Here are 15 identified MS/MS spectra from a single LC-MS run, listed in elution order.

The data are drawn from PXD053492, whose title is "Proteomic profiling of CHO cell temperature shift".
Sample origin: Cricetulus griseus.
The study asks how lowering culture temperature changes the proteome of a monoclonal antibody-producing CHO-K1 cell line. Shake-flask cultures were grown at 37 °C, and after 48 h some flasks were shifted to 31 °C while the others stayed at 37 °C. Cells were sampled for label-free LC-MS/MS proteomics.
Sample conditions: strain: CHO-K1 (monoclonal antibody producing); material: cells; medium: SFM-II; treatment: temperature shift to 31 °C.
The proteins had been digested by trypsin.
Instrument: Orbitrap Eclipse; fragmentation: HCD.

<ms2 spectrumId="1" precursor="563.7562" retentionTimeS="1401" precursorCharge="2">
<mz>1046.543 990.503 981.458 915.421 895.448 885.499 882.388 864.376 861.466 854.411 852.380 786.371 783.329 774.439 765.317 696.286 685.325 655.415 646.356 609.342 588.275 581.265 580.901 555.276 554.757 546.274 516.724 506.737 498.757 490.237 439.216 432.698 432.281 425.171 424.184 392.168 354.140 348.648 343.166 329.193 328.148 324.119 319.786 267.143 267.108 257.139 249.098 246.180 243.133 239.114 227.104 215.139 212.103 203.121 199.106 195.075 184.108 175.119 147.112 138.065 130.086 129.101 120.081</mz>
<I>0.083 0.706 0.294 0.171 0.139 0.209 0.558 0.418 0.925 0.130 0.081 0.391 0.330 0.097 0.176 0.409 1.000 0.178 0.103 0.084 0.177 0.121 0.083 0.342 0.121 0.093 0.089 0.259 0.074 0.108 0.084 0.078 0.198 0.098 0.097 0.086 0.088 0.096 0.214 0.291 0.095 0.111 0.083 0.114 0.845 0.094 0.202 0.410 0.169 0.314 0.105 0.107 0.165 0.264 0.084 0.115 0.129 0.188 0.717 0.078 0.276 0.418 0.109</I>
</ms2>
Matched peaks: 175.119 y1, 184.108 a2, 195.075 b2-NH3, 212.103 b2, 324.119 b3-NH3, 328.148 int(PET), 329.193 y3, 343.166 y7++, 424.184 b4-H2O, 425.171 b4-NH3, 506.737 y10++, 554.757 prec-H2O++, 588.275 y6, 685.325 y7, 786.371 y8, 915.421 y9
Possible sequences:
- NPETPSGDGPR (0.99)
Further peaks fit a co-eluting peptide: HESQVDSVVK, charge 2, m/z 564.28; its peaks: 147.112 y1, 246.180 y2, 267.108 b2, 354.140 b3, 432.281 y4, 581.265 b5, 774.439 y7, 783.329 b7, 861.466 y8, 882.388 b8, 981.458 b9, 990.503 y9

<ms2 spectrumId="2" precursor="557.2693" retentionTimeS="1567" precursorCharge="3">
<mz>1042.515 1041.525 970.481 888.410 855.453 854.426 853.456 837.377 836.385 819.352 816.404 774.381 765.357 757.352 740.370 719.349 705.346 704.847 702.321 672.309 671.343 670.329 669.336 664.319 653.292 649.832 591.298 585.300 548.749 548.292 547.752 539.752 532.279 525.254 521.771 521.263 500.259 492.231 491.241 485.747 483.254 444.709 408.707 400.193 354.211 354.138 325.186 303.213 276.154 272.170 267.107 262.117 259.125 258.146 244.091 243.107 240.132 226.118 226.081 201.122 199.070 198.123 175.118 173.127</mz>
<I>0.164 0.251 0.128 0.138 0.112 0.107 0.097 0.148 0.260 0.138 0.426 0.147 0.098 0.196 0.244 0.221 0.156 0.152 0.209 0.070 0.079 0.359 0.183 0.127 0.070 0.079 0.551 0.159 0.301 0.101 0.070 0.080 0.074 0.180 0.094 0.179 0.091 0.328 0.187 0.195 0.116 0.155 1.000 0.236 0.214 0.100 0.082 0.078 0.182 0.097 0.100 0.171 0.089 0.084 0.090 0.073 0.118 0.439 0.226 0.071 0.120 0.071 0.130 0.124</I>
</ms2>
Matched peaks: 198.123 int(PQ-CO), 226.081 b2-H2O, 226.118 int(PQ), 243.107 int(NQ), 244.091 b2, 258.146 y2-H2O, 259.125 y2-NH3, 276.154 y2, 325.186 int(PQV), 354.138 b3-H2O, 354.211 int(KPGA), 400.193 y7-NH3++, 408.707 y7++, 483.254 int(QEKP), 492.231 y4, 521.263 y10++, 585.300 y11++, 591.298 y5, 649.832 y12++, 702.321 y6-NH3, 704.847 y13-H2O++, 705.346 y13-NH3++, 719.349 y6, 765.357 b7-H2O, 816.404 y7, 836.385 b8-H2O, 837.377 b8-NH3, 1041.525 y10
Possible sequences:
- ENQEKPGAPQVSEEK (0.99)

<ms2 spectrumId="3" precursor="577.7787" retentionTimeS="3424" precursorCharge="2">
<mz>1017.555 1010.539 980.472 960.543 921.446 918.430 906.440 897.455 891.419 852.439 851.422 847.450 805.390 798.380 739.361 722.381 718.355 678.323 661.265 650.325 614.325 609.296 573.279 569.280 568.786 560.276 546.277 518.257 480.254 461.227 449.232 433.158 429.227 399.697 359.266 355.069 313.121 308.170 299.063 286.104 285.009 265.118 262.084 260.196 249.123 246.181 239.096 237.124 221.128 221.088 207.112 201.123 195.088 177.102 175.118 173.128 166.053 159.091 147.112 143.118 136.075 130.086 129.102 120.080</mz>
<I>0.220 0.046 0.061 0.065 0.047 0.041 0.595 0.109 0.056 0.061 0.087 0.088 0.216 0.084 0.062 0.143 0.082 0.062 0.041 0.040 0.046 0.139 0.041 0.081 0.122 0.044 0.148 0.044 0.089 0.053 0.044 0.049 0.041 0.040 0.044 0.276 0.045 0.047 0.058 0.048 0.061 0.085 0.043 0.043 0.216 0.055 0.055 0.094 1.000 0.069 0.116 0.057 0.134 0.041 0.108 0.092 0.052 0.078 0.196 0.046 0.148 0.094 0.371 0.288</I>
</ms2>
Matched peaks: 120.080 imm(F), 129.102 y1-H2O, 130.086 y1-NH3, 147.112 y1, 221.128 a2, 246.181 y2, 249.123 b2, 359.266 y3, 518.257 y9-H2O++, 718.355 y6, 805.390 y7, 906.440 y8
Possible sequences:
- TFTSEDDLVK (0.99)
Further peaks fit a co-eluting peptide: SSEEIESAFR, charge 2, m/z 577.77; its peaks: 175.118 y1, 433.158 b4, 480.254 y4, 609.296 y5, 722.381 y6, 851.422 y7, 980.472 y8

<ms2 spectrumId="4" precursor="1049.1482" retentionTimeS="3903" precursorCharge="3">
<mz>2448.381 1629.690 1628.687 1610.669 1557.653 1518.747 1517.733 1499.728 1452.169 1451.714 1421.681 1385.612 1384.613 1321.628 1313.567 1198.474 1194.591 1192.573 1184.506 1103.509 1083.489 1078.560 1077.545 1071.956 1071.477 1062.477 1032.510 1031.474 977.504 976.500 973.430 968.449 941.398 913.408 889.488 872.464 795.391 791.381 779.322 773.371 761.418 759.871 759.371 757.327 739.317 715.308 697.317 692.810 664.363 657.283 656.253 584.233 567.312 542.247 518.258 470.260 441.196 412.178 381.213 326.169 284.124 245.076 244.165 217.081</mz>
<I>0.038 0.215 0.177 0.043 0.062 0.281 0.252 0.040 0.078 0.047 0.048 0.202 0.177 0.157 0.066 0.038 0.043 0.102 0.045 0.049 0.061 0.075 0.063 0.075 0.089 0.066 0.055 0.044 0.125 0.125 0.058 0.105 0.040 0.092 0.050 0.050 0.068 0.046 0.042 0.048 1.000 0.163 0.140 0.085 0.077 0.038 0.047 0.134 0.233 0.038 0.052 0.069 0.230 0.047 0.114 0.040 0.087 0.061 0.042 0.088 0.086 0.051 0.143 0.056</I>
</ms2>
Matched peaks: 217.081 a2, 244.165 y2, 245.076 b2, 284.124 int(EPG), 326.169 int(PVE), 381.213 y7++, 412.178 int(PGEQ), 441.196 int(PVED), 470.260 y4, 518.258 int(PPPPE), 542.247 int(PVEDT), 567.312 y5, 584.233 int(PGEQGD), 656.253 b6, 664.363 y6, 759.371 y14++, 759.871 y14++ isotope, 761.418 y7, 779.322 b14++, 872.464 y8-NH3, 889.488 y8, 941.398 b9, 976.500 y9, 977.504 y9 isotope, 1077.545 y10, 1184.506 b22-NH3++, 1192.573 y11, 1321.628 y12, 1499.728 y14-H2O, 1517.733 y14, 1518.747 y14 isotope, 1557.653 b14, 1610.669 b15-H2O, 1628.687 b15, 1629.690 b15 isotope
Possible sequences:
- DEPGEQGDLKEETEAPVEDTSQPPPPEPK (0.99)

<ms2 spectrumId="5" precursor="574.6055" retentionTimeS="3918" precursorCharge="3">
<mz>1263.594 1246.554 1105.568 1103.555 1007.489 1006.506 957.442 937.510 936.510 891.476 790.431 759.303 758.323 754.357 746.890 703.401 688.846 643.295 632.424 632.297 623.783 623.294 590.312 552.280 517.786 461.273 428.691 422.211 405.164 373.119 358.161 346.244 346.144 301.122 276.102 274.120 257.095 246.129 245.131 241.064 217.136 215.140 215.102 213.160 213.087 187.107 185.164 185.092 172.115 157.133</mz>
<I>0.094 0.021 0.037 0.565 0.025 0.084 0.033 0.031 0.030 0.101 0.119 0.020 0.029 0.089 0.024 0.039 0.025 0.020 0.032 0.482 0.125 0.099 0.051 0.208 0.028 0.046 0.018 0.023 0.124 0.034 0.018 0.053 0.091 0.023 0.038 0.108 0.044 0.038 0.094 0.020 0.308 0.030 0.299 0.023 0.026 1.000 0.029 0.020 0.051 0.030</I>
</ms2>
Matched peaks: 185.092 int(PD-CO), 187.107 a2, 213.087 int(PD), 215.102 b2, 217.136 int(MI-CO), 245.131 int(MI), 246.129 int(IC(cam)-CO), 274.120 int(IC(cam)), 346.144 b3, 346.244 y3, 358.161 int(LED), 373.119 int(C(cam)PD), 405.164 int(MIC(cam)), 461.273 y4, 552.280 y10++, 590.312 y5, 623.294 y11-H2O++, 623.783 y11-NH3++, 632.297 y11++, 643.295 int(PDTSLE), 688.846 y12++, 703.401 y6, 754.357 y13++, 790.431 y7, 891.476 y8, 1006.506 y9, 1103.555 y10, 1246.554 y11-NH3, 1263.594 y11
Possible sequences:
- DVMIC(cam)PDTSLEDAKK (0.99)

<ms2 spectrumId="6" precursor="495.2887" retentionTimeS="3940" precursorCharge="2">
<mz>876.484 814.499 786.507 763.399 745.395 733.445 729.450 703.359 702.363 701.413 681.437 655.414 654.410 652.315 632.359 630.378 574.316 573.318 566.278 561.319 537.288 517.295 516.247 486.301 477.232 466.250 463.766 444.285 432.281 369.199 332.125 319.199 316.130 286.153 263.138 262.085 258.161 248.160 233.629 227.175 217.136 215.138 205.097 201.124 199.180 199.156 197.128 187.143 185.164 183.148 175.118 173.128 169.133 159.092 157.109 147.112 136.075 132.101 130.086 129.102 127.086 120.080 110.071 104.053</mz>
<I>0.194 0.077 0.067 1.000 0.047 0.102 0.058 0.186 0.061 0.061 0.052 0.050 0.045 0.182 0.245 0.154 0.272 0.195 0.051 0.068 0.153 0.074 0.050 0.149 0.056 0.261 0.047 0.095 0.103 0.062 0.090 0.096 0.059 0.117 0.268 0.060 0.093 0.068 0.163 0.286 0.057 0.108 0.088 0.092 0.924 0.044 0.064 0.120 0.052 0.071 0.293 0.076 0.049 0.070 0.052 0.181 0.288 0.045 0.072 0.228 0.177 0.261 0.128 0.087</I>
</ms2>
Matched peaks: 104.053 imm(M), 129.102 y1-H2O, 130.086 y1-NH3, 147.112 y1, 199.180 a2, 227.175 b2, 248.160 y2, 319.199 y3, 332.125 int(MAE), 432.281 y4, 561.319 y5, 632.359 y6, 745.395 y7-H2O, 763.399 y7, 876.484 y8
Possible sequences:
- IIMAELATK (0.99)

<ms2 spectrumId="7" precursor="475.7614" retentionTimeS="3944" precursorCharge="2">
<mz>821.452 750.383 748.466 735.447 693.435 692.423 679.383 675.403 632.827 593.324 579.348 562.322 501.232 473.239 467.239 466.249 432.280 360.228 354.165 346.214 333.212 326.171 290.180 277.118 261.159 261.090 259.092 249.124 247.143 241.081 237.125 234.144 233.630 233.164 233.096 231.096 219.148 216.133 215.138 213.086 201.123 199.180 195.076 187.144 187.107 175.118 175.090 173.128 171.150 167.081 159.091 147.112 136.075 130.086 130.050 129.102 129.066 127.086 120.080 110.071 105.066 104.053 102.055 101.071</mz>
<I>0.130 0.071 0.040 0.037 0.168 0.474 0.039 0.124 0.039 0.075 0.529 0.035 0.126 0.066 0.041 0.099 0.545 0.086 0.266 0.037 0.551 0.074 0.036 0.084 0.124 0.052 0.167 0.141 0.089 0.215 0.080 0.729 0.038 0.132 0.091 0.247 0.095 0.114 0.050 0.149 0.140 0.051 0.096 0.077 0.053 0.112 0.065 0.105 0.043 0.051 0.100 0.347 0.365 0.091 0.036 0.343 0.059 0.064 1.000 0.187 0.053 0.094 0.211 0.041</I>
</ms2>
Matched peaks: 102.055 a1, 120.080 imm(F), 129.102 y1-H2O, 130.086 y1-NH3, 147.112 y1, 187.107 int(VS), 216.133 y2-H2O, 219.148 int(FV-CO), 231.096 a2, 233.164 int(LF-CO), 234.144 y2, 241.081 b2-H2O, 247.143 int(FV), 259.092 b2, 261.159 int(LF), 290.180 y5++, 333.212 y3, 346.214 int(FVV), 354.165 b3-H2O, 360.228 int(LFV), 432.280 y4, 501.232 b4-H2O, 562.322 y5-NH3, 579.348 y5, 675.403 y6-NH3
Possible sequences:
- EELFVVSK (0.99)

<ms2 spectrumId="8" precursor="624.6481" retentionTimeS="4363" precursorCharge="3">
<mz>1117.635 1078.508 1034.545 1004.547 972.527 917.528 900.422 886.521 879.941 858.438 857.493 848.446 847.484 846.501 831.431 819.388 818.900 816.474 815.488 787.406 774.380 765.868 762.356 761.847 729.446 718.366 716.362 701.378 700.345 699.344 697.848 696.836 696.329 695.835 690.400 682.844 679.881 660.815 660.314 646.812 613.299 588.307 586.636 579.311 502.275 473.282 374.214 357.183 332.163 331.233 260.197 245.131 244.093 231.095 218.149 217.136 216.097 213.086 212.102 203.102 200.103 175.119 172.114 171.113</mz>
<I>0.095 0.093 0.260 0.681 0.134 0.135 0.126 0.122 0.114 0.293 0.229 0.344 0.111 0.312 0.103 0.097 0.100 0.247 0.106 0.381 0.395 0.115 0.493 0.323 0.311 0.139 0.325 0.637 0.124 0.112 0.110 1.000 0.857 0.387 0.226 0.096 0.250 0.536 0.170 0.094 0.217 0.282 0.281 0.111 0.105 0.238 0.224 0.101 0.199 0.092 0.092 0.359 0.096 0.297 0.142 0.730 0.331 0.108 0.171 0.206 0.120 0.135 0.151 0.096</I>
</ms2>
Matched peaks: 212.102 b2, 218.149 y2, 331.233 y3, 586.636 y15+++, 762.356 b13-H2O++, 765.868 y13-NH3++, 774.380 y13++, 815.488 y7, 818.900 b14-H2O++, 819.388 b14-NH3++, 886.521 y8
Possible sequences:
- NPLC(cam)EEDKAEEIIIAK (0.90)

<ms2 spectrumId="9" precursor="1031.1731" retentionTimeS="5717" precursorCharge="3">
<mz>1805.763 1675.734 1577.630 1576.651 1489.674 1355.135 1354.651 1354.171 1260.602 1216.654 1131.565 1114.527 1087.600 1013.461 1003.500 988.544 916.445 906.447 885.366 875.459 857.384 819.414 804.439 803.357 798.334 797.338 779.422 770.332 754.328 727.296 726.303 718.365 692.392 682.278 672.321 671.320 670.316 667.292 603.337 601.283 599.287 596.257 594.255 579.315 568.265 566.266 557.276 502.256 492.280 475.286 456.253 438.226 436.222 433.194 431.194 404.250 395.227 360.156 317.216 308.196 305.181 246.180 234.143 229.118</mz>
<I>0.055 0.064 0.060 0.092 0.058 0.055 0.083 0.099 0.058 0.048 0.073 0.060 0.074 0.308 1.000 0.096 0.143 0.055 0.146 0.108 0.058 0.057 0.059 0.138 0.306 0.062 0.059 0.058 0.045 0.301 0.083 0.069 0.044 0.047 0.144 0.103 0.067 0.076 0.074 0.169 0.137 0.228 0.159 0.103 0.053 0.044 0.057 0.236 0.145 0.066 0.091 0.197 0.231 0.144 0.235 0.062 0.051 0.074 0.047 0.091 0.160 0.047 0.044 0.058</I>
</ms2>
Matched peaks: 246.180 y2, 308.196 int(PPI), 317.216 y3, 395.227 int(SPPI), 404.250 y4, 475.286 y5, 492.280 int(PSPPI), 502.256 y10++, 557.276 y11-H2O++, 579.315 b6, 603.337 y6, 692.392 b7, 718.365 y7, 779.422 b8, 819.414 y8, 906.447 y9, 1003.500 y10, 1114.527 y11-NH3, 1131.565 y11, 1260.602 y12, 1354.171 y26++, 1489.674 y14, 1675.734 y16
Possible sequences:
- TVPSPPISPQALVEGENDEQPSTDQASAVK (0.99)

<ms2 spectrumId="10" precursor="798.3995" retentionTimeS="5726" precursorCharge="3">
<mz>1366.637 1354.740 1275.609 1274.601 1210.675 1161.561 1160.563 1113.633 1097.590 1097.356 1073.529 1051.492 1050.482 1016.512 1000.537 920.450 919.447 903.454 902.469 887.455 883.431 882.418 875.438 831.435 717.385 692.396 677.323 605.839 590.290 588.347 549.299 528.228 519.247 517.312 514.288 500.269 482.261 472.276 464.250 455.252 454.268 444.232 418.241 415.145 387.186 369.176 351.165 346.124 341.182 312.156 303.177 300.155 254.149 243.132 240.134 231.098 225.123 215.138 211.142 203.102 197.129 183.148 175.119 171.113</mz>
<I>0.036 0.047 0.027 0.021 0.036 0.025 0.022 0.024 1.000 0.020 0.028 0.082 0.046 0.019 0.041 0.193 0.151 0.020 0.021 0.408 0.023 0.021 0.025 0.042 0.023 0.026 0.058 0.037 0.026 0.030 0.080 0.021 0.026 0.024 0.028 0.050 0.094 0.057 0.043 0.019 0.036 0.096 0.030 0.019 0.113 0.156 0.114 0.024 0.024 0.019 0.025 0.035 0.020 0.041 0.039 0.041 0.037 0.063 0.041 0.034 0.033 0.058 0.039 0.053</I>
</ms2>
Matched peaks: 175.119 y1, 197.129 b2-H2O, 215.138 b2, 418.241 y4, 514.288 b5, 517.312 y5, 588.347 y6, 717.385 y7, 831.435 y8, 882.418 y17-NH3++, 902.469 y9, 1016.512 y10, 1073.529 y11, 1160.563 y12, 1161.561 y12 isotope, 1274.601 y13, 1275.609 y13 isotope
Possible sequences:
- LTEAVVTEYLNSGNANEAVSGVR (0.90)
Further peaks fit a co-eluting peptide: ELGSLPLPLSASEQR, charge 2, m/z 798.93; its peaks: 243.132 b2, 300.155 b3, 303.177 y2, 387.186 b4, 500.269 b5, 590.290 y5, 677.323 y6, 887.455 y8, 1000.537 y9, 1097.590 y10, 1210.675 y11, 1354.740 y13

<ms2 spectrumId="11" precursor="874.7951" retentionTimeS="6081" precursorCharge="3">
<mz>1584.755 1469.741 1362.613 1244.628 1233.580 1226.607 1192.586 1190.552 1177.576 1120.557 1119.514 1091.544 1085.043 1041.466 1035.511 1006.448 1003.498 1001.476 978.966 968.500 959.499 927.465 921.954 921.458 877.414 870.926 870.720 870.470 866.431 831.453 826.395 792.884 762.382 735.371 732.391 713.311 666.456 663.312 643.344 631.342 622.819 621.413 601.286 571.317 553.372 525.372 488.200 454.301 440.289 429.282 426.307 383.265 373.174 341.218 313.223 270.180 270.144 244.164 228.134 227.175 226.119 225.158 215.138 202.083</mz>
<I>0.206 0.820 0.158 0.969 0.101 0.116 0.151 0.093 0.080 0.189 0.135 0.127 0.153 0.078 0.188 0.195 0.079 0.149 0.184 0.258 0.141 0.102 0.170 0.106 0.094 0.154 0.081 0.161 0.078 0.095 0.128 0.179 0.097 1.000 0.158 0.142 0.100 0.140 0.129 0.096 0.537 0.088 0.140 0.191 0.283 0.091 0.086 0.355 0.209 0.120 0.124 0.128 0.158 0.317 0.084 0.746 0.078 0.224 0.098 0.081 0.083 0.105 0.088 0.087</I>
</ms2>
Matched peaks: 226.119 int(PGA), 227.175 int(LI), 228.134 int(QV), 244.164 y2, 270.180 b3, 373.174 int(DTGV), 383.265 b4, 426.307 a5, 429.282 y4, 454.301 b5, 525.372 a6, 553.372 b6, 622.819 y12++, 631.342 y6, 666.456 b7, 732.391 y7, 735.371 y15++, 792.884 y16++, 831.453 y8, 870.926 y18++, 921.458 y19++, 921.954 y19++ isotope, 959.499 y9, 978.966 y20++, 1035.511 y21++, 1085.043 y22++, 1120.557 y23++, 1226.607 y12-H2O, 1244.628 y12, 1469.741 y15, 1584.755 y16
Possible sequences:
- GVLIAVLDTGVDPGAPGMQVTSDGKPK (0.99)

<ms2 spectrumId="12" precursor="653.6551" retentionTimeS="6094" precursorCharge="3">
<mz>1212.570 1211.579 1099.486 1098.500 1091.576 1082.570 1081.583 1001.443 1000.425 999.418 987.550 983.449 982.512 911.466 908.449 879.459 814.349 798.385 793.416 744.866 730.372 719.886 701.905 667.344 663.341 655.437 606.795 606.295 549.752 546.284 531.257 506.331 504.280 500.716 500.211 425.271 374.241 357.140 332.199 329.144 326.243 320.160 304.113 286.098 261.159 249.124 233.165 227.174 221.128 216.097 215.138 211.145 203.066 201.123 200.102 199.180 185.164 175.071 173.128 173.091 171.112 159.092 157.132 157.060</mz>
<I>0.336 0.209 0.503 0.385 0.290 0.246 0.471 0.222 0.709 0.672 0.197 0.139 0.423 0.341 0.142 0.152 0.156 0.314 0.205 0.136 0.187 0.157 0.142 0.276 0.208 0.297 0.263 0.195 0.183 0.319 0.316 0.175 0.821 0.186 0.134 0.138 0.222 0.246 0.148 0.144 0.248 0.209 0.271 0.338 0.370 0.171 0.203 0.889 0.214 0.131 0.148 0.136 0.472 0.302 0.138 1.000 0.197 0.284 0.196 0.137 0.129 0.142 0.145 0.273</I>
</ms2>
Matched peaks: 159.092 imm(W), 175.071 a2, 203.066 b2, 286.098 b3-H2O, 304.113 b3, 320.160 int(TAF), 326.243 int(LLV), 332.199 int(AFL), 357.140 b4-H2O, 374.241 int(FLL), 500.211 y8++, 549.752 y9++, 606.295 y10++, 606.795 y10++ isotope, 730.372 b7-H2O, 814.349 y6, 999.418 y8, 1000.425 y8 isotope, 1098.500 y9, 1211.579 y10
Possible sequences:
- SDTAFLLLVGQDDHNWK (0.90)

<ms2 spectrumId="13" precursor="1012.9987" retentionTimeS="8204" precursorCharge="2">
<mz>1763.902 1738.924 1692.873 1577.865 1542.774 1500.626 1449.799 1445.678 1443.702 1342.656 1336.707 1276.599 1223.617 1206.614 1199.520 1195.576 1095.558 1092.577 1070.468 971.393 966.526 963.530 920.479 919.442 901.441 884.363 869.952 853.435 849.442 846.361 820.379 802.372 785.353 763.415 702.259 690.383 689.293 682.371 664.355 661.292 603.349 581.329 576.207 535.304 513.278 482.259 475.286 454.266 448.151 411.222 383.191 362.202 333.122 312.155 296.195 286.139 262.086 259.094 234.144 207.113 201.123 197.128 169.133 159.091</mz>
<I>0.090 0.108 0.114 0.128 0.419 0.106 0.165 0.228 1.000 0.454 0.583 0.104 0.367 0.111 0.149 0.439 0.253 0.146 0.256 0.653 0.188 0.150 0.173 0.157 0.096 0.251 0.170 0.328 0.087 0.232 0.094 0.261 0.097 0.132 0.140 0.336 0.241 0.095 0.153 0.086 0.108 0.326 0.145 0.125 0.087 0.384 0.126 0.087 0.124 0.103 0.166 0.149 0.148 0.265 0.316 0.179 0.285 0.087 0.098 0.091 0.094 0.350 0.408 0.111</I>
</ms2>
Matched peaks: 234.144 y2, 262.086 b2, 333.122 b3, 362.202 y3, 448.151 b4, 475.286 y4, 576.207 b5, 603.349 y5, 661.292 a6, 689.293 b6, 690.383 y6, 785.353 b7-NH3, 802.372 b7, 853.435 y7, 966.526 y8, 1095.558 y9, 1206.614 y10-NH3, 1223.617 y10, 1336.707 y11, 1449.799 y12, 1577.865 y13, 1692.873 y14, 1763.902 y15
Possible sequences:
- NM(ox)ADQIIQEIYSQIQSK (0.99)

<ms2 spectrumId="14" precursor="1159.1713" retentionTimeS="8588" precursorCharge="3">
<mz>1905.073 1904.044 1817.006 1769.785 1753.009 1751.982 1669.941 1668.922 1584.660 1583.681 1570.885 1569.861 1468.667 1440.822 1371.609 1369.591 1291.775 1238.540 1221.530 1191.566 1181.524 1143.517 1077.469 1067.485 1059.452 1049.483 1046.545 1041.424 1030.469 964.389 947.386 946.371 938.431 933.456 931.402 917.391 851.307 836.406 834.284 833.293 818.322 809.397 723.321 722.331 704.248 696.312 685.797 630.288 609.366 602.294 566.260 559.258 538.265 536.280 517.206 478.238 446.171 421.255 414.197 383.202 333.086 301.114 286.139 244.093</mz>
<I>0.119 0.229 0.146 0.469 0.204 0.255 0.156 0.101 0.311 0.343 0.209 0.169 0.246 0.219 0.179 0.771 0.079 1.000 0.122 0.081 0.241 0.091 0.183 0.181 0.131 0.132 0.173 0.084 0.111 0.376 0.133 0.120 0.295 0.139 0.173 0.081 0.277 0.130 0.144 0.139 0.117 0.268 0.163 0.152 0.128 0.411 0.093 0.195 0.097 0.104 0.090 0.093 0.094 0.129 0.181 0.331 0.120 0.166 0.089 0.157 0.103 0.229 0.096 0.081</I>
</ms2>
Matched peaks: 244.093 int(DQ), 286.139 int(DGI), 301.114 int(GNE), 333.086 int(C(cam)DG), 421.255 y3, 446.171 int(C(cam)DGI), 536.280 y4, 696.312 y5, 704.248 b6, 809.397 y6, 833.293 b7-H2O, 834.284 b7-NH3, 851.307 b7, 938.431 y7, 946.371 b8-H2O, 964.389 b8, 1049.483 y8-H2O, 1059.452 b9-H2O, 1067.485 y8, 1077.469 b9, 1181.524 y9, 1221.530 y10-NH3, 1238.540 y10, 1369.591 y11, 1468.667 y12, 1583.681 y13, 1769.785 y14
Possible sequences:
- SEEDDQFIILAC(cam)DGIWDVMGNEELC(cam)DFVR (0.99)

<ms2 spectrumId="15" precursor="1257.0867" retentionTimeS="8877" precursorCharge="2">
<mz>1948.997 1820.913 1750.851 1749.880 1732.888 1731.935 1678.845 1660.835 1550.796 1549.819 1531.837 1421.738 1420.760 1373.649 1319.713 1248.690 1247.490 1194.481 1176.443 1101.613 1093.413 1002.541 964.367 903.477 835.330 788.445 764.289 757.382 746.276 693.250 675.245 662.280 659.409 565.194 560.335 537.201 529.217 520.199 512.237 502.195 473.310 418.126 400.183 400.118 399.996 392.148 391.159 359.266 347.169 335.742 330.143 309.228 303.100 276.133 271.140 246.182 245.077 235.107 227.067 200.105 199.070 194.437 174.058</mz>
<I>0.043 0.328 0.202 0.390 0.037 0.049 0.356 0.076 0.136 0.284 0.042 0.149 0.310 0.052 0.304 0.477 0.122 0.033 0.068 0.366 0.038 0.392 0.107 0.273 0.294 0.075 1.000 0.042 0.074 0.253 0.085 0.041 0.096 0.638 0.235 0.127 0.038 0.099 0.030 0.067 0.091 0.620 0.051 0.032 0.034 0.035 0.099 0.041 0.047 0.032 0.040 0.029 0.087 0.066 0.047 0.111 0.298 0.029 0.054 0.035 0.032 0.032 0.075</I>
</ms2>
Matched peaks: 174.058 b1, 227.067 int(ED-H2O), 245.077 int(ED), 246.182 y2, 271.140 int(QAA), 276.133 int(FQ), 303.100 b2, 347.169 int(FQA), 359.266 y3, 391.159 int(DFQ), 400.118 b3-H2O, 400.183 int(QAAE), 418.126 b3, 473.310 y4, 520.199 int(EDFQ), 537.201 a4, 560.335 y5, 565.194 b4, 659.409 y6, 675.245 b5-H2O, 693.250 b5, 746.276 b6-H2O, 764.289 b6, 788.445 y7, 835.330 b7, 903.477 y8, 964.367 b8, 1002.541 y9, 1093.413 b9, 1101.613 y10, 1176.443 b10-H2O, 1194.481 b10, 1247.490 b11-H2O, 1248.690 y11, 1319.713 y12, 1420.760 y13, 1549.819 y14, 1660.835 y15-H2O, 1678.845 y15, 1732.888 y16-NH3, 1749.880 y16, 1820.913 y17, 1948.997 y18
Possible sequences:
- (ac)-MEDFQAAEETAFVVDEVSNIVK (0.99)